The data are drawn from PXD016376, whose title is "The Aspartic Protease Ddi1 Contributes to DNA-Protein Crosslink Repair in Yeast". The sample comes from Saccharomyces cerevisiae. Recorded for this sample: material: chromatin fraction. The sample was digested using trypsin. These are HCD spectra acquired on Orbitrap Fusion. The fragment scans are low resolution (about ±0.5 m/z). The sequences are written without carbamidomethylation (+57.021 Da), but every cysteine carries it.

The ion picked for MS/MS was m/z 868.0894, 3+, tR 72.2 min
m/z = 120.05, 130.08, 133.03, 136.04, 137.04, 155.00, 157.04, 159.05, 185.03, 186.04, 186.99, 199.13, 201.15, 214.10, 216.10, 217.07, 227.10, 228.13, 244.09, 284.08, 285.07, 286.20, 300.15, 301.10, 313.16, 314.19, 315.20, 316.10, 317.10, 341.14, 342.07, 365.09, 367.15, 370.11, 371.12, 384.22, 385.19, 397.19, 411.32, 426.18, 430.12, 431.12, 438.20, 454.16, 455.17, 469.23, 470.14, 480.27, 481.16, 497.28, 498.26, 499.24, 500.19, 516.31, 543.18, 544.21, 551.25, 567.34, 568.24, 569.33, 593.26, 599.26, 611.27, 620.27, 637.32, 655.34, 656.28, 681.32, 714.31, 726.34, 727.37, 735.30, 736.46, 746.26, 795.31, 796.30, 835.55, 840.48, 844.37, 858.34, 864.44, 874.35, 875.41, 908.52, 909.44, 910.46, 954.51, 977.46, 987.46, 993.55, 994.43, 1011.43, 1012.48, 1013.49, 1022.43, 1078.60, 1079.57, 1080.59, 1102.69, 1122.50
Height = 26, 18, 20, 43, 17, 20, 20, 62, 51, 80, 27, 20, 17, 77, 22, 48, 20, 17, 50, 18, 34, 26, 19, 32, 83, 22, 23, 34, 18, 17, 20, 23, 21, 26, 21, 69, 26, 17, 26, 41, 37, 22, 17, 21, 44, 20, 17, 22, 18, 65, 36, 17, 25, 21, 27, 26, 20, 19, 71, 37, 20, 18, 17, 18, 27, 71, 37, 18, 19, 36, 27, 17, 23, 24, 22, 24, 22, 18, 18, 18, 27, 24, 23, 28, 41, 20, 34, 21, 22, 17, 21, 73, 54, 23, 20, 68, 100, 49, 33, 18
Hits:
* NVVALACGFVEGMGWGNNASAAIQR[+10.0083], probability 0.99
Elemental formula: C105[13C]6H174N30[15N]4O34S2
Calculated mass: 2601.2456 Da
Mass error: +0.3 ppm
Intensity explained: 40%
Cleavages seen: 11 of 24
Neutral mass: 2601.246 Da
Assigned peaks:
120.05: imm(F)
157.04: y2(2+) or b3(2+)
159.05: imm(W)
185.03: y1
186.04: a2
214.10: b2
285.07: a3
313.16: y2 or b3
367.15: b4-NH3
384.22: b4
385.19: b4 13C
426.18: y3
480.27: b5-NH3 or y4-NH3
497.28: y4 or b5
551.25: b6-NH3 or y5-NH3
568.24: y5 or b6
599.26: y11(2+)
637.32: y6-H2O
655.34: y6
656.28: y6 13C
726.34: y7
796.30: b15(2+)
840.48: y8
909.44: y17(2+)
954.51: y9
994.43: y10-NH3
1011.43: y10
1012.48: y10 13C